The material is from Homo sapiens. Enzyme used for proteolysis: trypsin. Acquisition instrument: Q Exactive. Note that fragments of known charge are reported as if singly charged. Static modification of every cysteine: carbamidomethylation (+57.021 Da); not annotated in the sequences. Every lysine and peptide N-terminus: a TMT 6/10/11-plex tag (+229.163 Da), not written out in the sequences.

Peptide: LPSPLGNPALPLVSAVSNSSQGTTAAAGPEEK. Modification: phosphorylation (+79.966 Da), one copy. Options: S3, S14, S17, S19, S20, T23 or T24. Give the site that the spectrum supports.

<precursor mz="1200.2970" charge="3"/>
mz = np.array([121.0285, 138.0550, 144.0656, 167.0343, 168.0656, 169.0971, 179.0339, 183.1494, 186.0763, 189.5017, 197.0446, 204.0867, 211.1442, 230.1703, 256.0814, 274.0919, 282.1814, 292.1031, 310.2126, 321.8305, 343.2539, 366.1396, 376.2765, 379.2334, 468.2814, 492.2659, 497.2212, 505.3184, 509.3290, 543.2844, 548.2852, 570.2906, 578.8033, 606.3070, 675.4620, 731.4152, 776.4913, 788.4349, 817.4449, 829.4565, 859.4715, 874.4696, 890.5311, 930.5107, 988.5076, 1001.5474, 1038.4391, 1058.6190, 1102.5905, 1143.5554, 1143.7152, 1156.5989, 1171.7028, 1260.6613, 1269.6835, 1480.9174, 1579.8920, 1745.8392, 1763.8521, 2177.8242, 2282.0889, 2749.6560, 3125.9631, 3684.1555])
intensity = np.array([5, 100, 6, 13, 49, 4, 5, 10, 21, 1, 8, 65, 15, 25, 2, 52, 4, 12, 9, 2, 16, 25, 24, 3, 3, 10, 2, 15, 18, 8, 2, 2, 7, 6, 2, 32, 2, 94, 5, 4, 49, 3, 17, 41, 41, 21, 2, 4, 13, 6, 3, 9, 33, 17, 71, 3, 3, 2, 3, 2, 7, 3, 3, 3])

It is S3, and not S14, that fits b(5)+ at 817.4449, b(7)+ at 988.5076 and b(10)+ at 1269.6835. b(5)+ at 817.4449, b(7)+ at 988.5076 and b(10)+ at 1269.6835: consistent with S3, not with S17. Ion evidence (b(5)+ at 817.4449, b(7)+ at 988.5076 and b(10)+ at 1269.6835) fits S3, not S19. Site = S3; peptide = LPS(ph)PLGNPALPLVSAVSNSSQGTTAAAGPEEK.

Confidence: secure, 99%
Assignments: {"y(1)+": 376.2765, "y(2)+": 505.3184, "y(4)+": 731.4152, "y(5)+": 788.4349, "y(6)+": 859.4715, "y(7)+": 930.5107, "y(8)+": 1001.5474, "y(9)+": 1102.5905, "y(11)+": 1260.6613, "y(16)+": 1763.8521, "b(1)+": 343.2539, "b(5)+": 817.4449, "b(6)+": 874.4696, "b(7)+": 988.5076, "b(9)+": 1156.5989, "b(10)+": 1269.6835, "y(9)-NH3++": 543.2844, "y(16)-H2O+": 1745.8392, "b(3)-H3PO4+": 509.3290, "b(6)-H3PO4+": 776.4913, "b(7)-H3PO4+": 890.5311, "b(9)-H3PO4+": 1058.6190, "b(10)-H3PO4+": 1171.7028, "b(13)-H3PO4+": 1480.9174, "PA internal": 169.0971, "PL-CO internal": 183.1494, "PL internal": 211.1442, "PAL internal": 282.1814, "PLV internal": 310.2126, "PALP internal": 379.2334, "PLVSA internal": 468.2814, "cleaved tag": 230.1703}